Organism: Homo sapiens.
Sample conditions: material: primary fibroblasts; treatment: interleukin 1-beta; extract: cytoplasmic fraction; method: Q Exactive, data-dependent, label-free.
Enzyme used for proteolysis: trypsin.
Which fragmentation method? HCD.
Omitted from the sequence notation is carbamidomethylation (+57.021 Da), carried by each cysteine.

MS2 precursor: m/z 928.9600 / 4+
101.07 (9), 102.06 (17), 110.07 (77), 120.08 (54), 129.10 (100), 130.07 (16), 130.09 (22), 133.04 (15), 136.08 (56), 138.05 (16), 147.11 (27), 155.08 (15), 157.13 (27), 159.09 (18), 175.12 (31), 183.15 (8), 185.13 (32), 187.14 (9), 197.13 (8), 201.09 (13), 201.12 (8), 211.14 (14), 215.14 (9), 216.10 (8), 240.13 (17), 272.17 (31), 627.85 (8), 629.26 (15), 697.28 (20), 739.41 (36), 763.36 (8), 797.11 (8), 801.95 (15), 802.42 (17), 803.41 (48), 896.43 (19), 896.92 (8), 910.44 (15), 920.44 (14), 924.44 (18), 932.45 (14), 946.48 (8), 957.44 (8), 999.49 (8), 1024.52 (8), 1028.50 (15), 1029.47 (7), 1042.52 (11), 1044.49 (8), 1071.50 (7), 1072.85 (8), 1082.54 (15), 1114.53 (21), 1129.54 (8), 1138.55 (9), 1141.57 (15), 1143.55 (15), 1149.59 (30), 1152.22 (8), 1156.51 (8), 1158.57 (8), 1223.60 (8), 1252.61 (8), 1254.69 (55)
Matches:
  LAATEQYHQVLCPGPSQDDPLHPLNKLQEAWR selected as M+1, probability 0.35
  LAATEQYHQVLCPGPSQ[Deamidated]DDPLHPLNKLQEAWR, probability 0.15
Neutral mass: 3711.811 Da (M+1 peak)
Annotation for the first candidate: 175.12 is y_1, 802.42 is y_6, 1254.69 is y_10, 627.85 is y_10 2+, 1149.59 is y_20 2+, 185.13 is b_2, 1042.52 is b_9, 1141.57 is b_10, 896.43 is b_8-H2O, 932.45 is b_17-NH3 2+, 157.13 is a_2, 924.44 is prec-NH3 4+, 101.07 is imm. Q, 102.06 is imm. E, 110.07 is imm. H, 133.04 is imm. C(cam), 136.08 is imm. Y, 159.09 is imm. W